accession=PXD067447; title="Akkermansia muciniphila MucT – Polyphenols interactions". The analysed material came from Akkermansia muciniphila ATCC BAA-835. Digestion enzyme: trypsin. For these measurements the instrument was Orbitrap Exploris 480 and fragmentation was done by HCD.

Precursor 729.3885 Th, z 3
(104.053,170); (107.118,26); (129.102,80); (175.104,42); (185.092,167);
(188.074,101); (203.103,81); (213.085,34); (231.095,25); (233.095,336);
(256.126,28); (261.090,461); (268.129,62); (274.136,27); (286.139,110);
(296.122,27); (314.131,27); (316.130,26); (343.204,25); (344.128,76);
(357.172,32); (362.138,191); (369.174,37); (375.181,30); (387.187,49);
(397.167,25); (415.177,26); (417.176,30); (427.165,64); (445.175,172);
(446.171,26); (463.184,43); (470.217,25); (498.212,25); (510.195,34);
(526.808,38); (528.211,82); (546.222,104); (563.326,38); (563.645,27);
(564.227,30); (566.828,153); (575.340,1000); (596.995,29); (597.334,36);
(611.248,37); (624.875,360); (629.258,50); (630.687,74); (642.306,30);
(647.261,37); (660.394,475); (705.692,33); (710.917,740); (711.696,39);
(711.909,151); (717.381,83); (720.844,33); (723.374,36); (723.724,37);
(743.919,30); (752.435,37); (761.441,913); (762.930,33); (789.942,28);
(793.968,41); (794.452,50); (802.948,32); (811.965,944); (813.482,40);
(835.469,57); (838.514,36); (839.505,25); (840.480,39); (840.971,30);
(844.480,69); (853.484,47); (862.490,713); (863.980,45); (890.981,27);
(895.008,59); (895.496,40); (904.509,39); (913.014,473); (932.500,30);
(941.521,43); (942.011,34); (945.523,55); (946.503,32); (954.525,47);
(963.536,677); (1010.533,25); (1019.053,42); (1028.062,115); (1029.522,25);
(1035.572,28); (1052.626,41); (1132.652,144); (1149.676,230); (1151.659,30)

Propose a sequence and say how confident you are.
METTTTTTAVPPLELTRAPR [confident, 99%]

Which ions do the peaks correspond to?
343.204 y3
1052.626 y9
526.808 y9^2+
1149.676 y10
575.340 y10^2+
624.875 y11^2+
660.394 y12^2+
710.917 y13^2+
761.441 y14^2+
811.965 y15^2+
862.490 y16^2+
913.014 y17^2+
963.536 y18^2+
1028.062 y19^2+
261.090 b2
362.138 b3
463.184 b4
564.227 b5
1132.652 y10-NH3
566.828 y10-NH3^2+
752.435 y14-H2O^2+
853.484 y16-H2O^2+
904.509 y17-NH3^2+
954.525 y18-H2O^2+
1019.053 y19-H2O^2+
344.128 b3-H2O
445.175 b4-H2O
546.222 b5-H2O
233.095 a2
185.092 int. TT-H2O
203.103 int. TT
104.053 imm. M